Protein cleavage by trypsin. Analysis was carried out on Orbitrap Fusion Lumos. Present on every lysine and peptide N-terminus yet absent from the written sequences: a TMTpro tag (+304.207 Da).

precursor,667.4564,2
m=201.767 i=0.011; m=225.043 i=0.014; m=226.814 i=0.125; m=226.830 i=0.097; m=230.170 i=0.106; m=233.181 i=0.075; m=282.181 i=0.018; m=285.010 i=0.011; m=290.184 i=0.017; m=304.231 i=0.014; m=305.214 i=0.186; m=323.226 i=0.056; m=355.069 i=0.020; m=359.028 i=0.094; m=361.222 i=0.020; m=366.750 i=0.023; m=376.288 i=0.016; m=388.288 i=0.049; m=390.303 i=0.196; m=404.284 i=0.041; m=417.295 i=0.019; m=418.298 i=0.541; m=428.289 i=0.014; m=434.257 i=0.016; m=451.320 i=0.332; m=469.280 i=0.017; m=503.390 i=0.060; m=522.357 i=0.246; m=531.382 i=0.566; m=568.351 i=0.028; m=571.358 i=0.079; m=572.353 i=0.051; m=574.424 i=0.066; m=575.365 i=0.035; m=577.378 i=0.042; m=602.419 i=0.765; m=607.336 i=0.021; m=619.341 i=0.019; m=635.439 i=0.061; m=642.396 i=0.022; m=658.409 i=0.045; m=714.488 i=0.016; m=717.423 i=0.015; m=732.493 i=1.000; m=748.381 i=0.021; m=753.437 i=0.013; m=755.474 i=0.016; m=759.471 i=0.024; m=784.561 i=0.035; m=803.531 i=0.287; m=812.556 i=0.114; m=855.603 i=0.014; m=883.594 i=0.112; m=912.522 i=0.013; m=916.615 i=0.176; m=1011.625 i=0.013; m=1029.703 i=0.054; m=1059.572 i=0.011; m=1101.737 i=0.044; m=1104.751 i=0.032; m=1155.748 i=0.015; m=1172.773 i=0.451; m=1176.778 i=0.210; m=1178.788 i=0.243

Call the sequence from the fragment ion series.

Converting the precursor at m/z 667.4564 (2+) to neutral mass gives 1332.898 Da.

y series | from C-terminus | start H2O + H+ (19.018):
y1 451.320: +432.302 = K(+304.21)
y2 522.357: +71.037 = A
y3 635.439: +113.082 = L/I
y4 732.493: +97.054 = P
y5 803.531: +71.038 = A
y6 916.615: +113.084 = L/I
The last y ion falls 417.29 short of MH+, which corresponds to L/I with the terminal +304.21

Stepping through the b ions from the N-terminus, beginning from a proton (1.007):
b1 418.298: +417.291 = L/I with the terminal +304.21
b2 531.382: +113.084 = L/I
b3 602.419: +71.037 = A
b5 812.556: +210.137 = a gap that could be L/I + P
b6 883.594: +71.038 = A
MH+ less water exceeds the last b ion by 432.30, corresponding to K(+304.21)

Result: LLAPLAK, 1332.899 Da (calculated). Note that the steps do not separate L from I.

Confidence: very strong
Peak identities:
282.181 internal LAP
305.214 tag ion
366.750 y_4++
390.303 a_1+
418.298 b_1+
451.320 y_1+
503.390 a_2+
522.357 y_2+
531.382 b_2+
574.424 a_3+
602.419 b_3+
635.439 y_3+
714.488 y_4-H2O+
732.493 y_4+
784.561 a_5+
803.531 y_5+
812.556 b_5+
855.603 a_6+
883.594 b_6+
916.615 y_6+